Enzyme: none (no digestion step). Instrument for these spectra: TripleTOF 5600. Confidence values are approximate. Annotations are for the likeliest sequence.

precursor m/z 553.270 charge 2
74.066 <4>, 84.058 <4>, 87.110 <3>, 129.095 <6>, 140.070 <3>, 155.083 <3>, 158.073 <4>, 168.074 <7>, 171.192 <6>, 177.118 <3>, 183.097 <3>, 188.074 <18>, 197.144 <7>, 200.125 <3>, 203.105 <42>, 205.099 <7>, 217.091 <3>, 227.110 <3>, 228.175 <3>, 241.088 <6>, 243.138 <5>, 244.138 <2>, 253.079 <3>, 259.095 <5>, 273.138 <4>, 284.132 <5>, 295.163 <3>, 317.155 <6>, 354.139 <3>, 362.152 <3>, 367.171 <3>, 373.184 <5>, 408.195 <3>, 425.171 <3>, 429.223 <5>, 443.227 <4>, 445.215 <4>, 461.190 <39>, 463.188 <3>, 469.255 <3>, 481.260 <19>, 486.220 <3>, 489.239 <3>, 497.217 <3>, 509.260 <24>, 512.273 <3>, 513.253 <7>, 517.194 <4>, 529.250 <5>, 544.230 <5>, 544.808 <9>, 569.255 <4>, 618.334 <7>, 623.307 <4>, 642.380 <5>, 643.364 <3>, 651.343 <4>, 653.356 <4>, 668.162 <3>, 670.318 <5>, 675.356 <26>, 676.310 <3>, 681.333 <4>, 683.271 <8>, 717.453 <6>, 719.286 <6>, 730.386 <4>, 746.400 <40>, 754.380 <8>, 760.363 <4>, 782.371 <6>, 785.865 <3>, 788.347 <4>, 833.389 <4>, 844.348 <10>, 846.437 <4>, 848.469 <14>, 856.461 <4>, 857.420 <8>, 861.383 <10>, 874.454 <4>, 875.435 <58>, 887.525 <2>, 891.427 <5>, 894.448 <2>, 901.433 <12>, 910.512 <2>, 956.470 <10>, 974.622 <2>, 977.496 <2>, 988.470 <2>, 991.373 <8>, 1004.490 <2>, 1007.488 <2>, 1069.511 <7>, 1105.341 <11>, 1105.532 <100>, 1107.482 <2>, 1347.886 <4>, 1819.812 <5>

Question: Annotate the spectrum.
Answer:
* 1105.53 = precursor
* 875.44 = y8
* 203.11 = a2
* 746.40 = y7
* 675.36 = y6
* 901.43 = b9
* 857.42 = y8-H2O
* 618.33 = y5
* 205.10 = y1
* 429.22 = y8-H2O(2+)
* 788.35 = b8
* 1004.49 = y9

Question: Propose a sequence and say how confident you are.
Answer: TEEAGGRSLW (confident)

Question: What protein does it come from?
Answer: Transmembrane protein 41A (TMEM41A, Q96HV5), residues 34 to 43.

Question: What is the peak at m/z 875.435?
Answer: Identity of m/z 875.435: y8 - the last 8 residues (EAGGRSLW), charge 1+.

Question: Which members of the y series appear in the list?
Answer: y1, y5, y6, y7, y8 and y9.